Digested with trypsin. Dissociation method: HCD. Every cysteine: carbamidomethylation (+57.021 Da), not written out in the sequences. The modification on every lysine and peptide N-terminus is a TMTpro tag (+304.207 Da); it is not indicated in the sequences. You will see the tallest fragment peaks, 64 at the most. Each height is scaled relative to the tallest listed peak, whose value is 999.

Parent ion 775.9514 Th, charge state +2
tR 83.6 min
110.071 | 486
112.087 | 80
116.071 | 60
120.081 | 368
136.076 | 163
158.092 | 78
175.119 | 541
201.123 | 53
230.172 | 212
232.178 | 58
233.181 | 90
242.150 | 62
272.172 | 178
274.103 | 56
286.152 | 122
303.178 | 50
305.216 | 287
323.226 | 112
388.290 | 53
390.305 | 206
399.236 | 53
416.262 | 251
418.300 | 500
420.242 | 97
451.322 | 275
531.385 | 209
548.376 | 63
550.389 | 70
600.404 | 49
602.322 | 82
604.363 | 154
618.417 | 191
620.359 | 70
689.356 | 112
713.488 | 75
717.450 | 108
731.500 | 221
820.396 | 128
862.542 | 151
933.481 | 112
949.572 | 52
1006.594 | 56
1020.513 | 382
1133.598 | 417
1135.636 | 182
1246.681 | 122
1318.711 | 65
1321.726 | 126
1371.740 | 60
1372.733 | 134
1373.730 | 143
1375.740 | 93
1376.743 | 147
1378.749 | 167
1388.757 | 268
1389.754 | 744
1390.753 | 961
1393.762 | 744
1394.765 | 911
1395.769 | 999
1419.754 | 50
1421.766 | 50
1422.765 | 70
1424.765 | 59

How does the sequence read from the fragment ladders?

Precursor m/z = 775.9514, charge = 2+, neutral mass = 1549.888 Da.

With water plus a proton (19.018) as the starting point, the y ladder from the C-terminus reads:
y1 175.119: +156.101 = R
y2 303.178: +128.059 = Q
y3 416.262: +113.084 = L/I
y(n) 602.322: +186.060 = perhaps W, or A + D, or E + G (order unknown)
y(n) 689.356: +87.034 = S
y(n) 820.396: +131.040 = M
y(n) 933.481: +113.085 = L/I
y(n) 1020.513: +87.032 = S
y(n) 1133.598: +113.085 = L/I
Going from the last y ion to the whole peptide (MH+): 417.30 = L/I with the terminal +304.21

b ions, from the N-terminus, starting at a proton (1.007):
b1 418.300: +417.293 = L/I with the terminal +304.21
b2 531.385: +113.085 = L/I
b3 618.417: +87.032 = S
b4 731.500: +113.083 = L/I
b5 862.542: +131.042 = M
b6 949.572: +87.030 = S
b7 1006.594: +57.022 = G
b8 1135.636: +129.042 = E
Delta mass, final b ion to full peptide (MH+ minus water): 397.25 = a gap (residues unknown)

Peptide: LISLMSGELQR | calculated mass: 1549.882 Da. Note that the steps do not separate L from I.

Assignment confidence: 99%
Assignments:
175.119 y1
418.300 b1
1133.598 y10
1020.513 y9
305.216 whole tag
416.262 y3
731.500 b4
531.385 b2
390.305 a1
618.417 b3
1135.636 b8
862.542 b5
820.396 y7
286.152 y2-NH3
689.356 y6
933.481 y8
602.322 y5
112.087 immonium R-NH3
158.092 y1-NH3
713.488 b4-H2O
274.103 internal-SGE
1006.594 b7
399.236 y3-NH3
949.572 b6
303.178 y2
600.404 b3-H2O